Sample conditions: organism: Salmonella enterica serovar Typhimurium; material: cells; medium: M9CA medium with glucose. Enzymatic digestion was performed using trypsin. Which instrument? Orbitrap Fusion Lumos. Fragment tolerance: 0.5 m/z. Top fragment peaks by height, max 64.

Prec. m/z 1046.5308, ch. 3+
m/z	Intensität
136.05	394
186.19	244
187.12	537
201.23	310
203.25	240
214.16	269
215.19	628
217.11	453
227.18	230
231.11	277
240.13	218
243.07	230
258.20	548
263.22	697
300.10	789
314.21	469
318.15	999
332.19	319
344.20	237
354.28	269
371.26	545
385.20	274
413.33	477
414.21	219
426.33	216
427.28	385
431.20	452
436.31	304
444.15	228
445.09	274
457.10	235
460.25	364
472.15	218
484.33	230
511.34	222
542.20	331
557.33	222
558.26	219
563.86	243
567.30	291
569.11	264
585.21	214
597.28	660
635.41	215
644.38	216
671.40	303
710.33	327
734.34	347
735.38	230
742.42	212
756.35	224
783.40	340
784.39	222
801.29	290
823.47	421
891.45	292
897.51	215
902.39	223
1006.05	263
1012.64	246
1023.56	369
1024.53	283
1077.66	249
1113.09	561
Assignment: SETIEQLIAEDETLDANELGE[+14.0157]ILHAIEK - speculative
Precursor neutral mass: 3136.571 Da
Fragment assignments: 217.11 (b_2), 300.10 (b_3-18), 318.15 (b_3), 431.20 (b_4), 460.25 (y_4), 542.20 (b_5-18), 569.11 (y_10^2), 597.28 (y_5), 710.33 (y_6), 783.40 (y_14^2 or b_7-18), 801.29 (b_7), 823.47 (y_7), 1012.64 (y_18^2), 1023.56 (y_9), 1024.53 (y_9 M+1)